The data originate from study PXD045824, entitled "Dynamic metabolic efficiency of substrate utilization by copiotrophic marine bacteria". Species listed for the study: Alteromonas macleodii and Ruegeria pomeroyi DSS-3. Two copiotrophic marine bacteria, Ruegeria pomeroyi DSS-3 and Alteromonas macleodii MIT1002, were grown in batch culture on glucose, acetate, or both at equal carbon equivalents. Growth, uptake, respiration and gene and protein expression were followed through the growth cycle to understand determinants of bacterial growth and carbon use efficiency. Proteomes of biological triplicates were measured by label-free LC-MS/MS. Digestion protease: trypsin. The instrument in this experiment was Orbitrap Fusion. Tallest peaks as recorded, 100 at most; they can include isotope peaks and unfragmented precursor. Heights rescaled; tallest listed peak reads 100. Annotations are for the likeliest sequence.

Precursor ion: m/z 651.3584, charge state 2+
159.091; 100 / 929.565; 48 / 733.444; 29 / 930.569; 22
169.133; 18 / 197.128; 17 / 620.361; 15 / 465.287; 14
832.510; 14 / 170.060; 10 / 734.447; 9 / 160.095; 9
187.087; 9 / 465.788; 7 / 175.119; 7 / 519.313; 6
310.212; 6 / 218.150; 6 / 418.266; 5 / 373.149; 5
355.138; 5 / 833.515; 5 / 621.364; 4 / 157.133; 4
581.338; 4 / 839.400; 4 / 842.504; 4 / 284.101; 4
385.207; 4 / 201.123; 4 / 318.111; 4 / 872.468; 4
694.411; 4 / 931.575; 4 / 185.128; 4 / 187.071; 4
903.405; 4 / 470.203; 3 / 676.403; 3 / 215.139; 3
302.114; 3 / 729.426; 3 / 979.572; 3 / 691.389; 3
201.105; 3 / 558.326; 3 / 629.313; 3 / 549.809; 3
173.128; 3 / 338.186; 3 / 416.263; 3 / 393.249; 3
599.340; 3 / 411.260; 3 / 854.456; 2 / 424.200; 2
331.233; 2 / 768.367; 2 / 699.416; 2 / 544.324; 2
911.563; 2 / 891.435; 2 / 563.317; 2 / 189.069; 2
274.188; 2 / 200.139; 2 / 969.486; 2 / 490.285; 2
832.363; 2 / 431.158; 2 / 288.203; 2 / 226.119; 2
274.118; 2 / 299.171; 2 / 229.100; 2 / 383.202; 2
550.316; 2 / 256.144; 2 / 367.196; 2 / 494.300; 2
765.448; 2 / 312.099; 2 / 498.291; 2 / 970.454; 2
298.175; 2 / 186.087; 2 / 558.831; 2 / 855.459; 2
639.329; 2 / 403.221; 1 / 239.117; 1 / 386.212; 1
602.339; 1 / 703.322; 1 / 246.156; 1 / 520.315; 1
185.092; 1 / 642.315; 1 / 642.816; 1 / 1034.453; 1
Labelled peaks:
m/z 218.150: y2 +AK
m/z 331.233: y3 +I
m/z 418.266: y4 +S
m/z 519.313: y5 +T
m/z 620.361: y6 +T
m/z 733.444: y7 +L
m/z 832.510: y8 +V
m/z 929.565: y9 +P
m/z 465.287: y9^2
m/z 558.326: y10^2 +W
m/z 187.071: b2 +AD
m/z 373.149: b3 +W
m/z 470.203: b4 +P
m/z 200.139: y2-H2O
m/z 201.123: y2-NH3
m/z 911.563: y9-H2O
m/z 549.809: y10-NH3^2
m/z 355.138: b3-H2O
m/z 157.133: int. IA-CO
m/z 169.133: int. PV-CO
m/z 185.128: int. IA
m/z 197.128: int. PV
m/z 215.139: int. LT
m/z 274.118: int. DW-CO
m/z 302.114: int. DW
m/z 310.212: int. PVL
m/z 403.221: int. LTTS
m/z 411.260: int. PVLT
m/z 599.340: int. PVLTTS
m/z 159.091: imm W
m/z 160.095: imm W+i
m/z 465.788: y9^2+i
m/z 520.315: y5+i
m/z 550.316: y10-NH3^2+i
m/z 558.831: y10^2+i
m/z 621.364: y6+i
m/z 734.447: y7+i
m/z 833.515: y8+i
m/z 930.569: y9+i
m/z 931.575: y9+2i
Top hit: ADWPVLTTSIAK
Match confidence: 99%
Share of listed intensity explained: 72%
Bonds covered: 9 of 11
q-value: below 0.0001
Taxon: Ruegeria pomeroyi
Precursor neutral mass: 1300.702 Da
Stretches of unproven order: A1-D2, A11-K12
Probably mixed in: QGFDYFQGIAR, 2+, precursor 651.32. Ions: y1 175.119, b2 186.087, y2 246.156, y4 416.263, y5 544.324, y6 691.389, y7 854.456